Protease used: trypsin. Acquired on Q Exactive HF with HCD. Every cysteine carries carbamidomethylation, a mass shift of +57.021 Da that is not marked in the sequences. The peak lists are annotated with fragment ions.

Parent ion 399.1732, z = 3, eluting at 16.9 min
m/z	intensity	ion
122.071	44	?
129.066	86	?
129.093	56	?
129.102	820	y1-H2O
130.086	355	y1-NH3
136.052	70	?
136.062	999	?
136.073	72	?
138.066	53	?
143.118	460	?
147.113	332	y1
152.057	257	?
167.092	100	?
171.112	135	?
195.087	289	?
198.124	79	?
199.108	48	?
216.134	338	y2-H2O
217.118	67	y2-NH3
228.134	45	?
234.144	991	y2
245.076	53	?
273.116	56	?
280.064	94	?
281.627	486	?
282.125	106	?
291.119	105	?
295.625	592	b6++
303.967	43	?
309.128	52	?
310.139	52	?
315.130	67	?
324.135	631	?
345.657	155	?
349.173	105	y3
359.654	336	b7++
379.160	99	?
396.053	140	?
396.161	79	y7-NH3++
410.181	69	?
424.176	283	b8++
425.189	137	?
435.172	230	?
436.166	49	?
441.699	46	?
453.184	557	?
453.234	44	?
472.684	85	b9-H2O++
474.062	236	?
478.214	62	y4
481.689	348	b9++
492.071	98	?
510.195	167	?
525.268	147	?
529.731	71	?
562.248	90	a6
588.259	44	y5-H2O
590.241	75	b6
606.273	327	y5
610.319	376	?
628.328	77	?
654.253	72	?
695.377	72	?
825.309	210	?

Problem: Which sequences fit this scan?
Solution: DSKGDSQEDSK
Conf.: very high